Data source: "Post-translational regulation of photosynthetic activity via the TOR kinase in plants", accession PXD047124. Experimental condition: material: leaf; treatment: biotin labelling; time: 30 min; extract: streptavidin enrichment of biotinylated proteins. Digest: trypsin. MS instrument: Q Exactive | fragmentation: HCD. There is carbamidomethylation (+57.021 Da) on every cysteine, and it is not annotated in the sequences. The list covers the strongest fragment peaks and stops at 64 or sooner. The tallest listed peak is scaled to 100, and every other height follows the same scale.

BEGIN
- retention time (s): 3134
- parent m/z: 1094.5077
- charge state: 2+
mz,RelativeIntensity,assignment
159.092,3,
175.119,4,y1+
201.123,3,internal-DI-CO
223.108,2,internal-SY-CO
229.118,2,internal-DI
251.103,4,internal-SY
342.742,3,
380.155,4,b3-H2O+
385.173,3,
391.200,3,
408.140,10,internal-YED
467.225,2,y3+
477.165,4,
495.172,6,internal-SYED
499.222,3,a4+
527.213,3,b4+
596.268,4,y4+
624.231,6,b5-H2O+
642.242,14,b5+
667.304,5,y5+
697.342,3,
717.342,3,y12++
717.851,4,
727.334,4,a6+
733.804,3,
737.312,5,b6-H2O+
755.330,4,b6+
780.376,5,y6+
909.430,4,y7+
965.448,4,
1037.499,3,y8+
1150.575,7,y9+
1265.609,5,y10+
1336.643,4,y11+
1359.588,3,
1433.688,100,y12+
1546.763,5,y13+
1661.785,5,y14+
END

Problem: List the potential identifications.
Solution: FSYEDIPADLQELAEEYR [very high, 99%]

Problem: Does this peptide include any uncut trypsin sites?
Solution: None.

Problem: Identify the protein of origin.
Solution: Elongation factor G, chloroplastic (LOC104240659, A0A1U7XP58, Nicotiana sylvestris), residues 282 to 299; number of other genes with the same peptide: 3.

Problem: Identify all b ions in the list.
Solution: b4, b5 and b6.

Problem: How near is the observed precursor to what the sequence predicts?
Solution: Against the calculated m/z of 1094.5077, the error is 0.0 ppm.